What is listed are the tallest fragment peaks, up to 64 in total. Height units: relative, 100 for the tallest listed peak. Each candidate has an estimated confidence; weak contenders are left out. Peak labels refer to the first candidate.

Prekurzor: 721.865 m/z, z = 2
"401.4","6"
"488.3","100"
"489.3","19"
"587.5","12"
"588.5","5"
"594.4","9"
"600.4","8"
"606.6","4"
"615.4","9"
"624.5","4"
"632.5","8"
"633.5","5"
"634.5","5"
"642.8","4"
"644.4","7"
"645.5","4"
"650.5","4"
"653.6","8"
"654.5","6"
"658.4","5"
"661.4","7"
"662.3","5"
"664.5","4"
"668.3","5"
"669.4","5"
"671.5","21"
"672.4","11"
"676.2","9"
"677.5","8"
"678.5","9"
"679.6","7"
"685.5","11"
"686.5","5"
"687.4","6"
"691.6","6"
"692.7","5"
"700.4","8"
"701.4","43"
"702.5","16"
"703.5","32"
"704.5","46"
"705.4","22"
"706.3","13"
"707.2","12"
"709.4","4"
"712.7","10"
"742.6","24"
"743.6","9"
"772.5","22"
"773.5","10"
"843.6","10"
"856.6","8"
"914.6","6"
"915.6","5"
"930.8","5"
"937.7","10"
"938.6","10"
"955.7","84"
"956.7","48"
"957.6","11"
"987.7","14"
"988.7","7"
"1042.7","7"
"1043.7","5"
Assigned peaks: {"y6": 488.3, "y7": 587.5, "y8": 644.4, "y9": 701.4, "y10": 772.5, "y11": 843.6, "y12": 914.6, "y13": 1042.7, "b4": 401.4, "b6": 600.4, "b7": 671.5, "b8": 742.6, "b10": 856.6, "b11": 955.7, "b7-H2O": 653.6, "b11-H2O": 937.7, "y6 M+1": 489.3, "y7 M+1": 588.5, "b7 M+1": 672.4, "y9 M+1": 702.5, "b8 M+1": 743.6, "y10 M+1": 773.5, "b11 M+1": 956.7, "y13 M+1": 1043.7}
Putative peptide: TSIVQAAAGGVPGGGSN
Confidence: near certain, 99%
PTMs: none | Formula: C59H99N19O23 | Theoretical neutral mass: 1441.7161 Da | Intensity explained: 58% | Backbone bonds with an ion: 8 of 16 | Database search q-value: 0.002 | Taxon: Homo sapiens | Measured neutral mass: 1441.715 Da | Termini: one end was not made by the enzyme | Order not fixed by the main ion series: T1-V4, P12-N17

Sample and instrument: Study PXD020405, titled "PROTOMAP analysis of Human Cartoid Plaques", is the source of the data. Sample origin: Homo sapiens. Conditions of this sample: material: carotid atherosclerotic plaque tissue; clinical group: carotid atherosclerosis; method: SDS-PAGE in-gel tryptic digest, label-free LC-MS/MS; fraction: gel band 17. The digestion used trypsin. Fragmentation mode: CID. Expect fragment mass errors of up to 0.5 m/z.